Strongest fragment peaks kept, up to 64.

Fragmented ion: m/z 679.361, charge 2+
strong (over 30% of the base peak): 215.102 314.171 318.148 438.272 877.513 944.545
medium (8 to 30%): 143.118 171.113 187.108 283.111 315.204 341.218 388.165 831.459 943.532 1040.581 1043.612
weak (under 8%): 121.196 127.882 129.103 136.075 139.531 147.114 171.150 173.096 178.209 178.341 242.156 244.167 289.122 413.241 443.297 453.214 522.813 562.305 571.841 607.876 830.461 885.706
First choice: GIM[Oxidation]YPTQLPPPK
Confidence in the match: 0.99
Modifications: oxidation on M3
Molecular formula: C63H100N14O17S
Monoisotopic mass: 1356.7112 Da
Bond coverage: 7 of 11
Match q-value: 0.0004
Source protein: Ribonuclease Oy (LOC113497283, A0A7E5VW61)
Species: Trichoplusia ni
Neutral mass: 1356.707 Da
Residues whose order the peaks leave open: G1-I2, P5-L8
Peak identities: y1-H2O 129.103, imm(Y) 136.075, a2 143.118, y1 147.114, b2 171.113, y2 244.167, b3 318.148, y3 341.218, y4 438.272, y8 877.513, y9 1040.581

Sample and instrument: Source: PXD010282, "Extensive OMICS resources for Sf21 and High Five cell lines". The study covers Spodoptera frugiperda and Trichoplusia ni. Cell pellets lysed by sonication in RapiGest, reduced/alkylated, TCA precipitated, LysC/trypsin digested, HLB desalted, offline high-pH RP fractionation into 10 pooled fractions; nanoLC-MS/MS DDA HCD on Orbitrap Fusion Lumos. Sample details: strain: High Five; material: cells; extract: tryptic peptides, high pH reversed-phase prefractionated; method: MaxQuant Andromeda peak list, HCD FTMS. Digestion enzyme: trypsin. Fragment m/z values are singly charged equivalents where a charge could be assigned, and as recorded otherwise.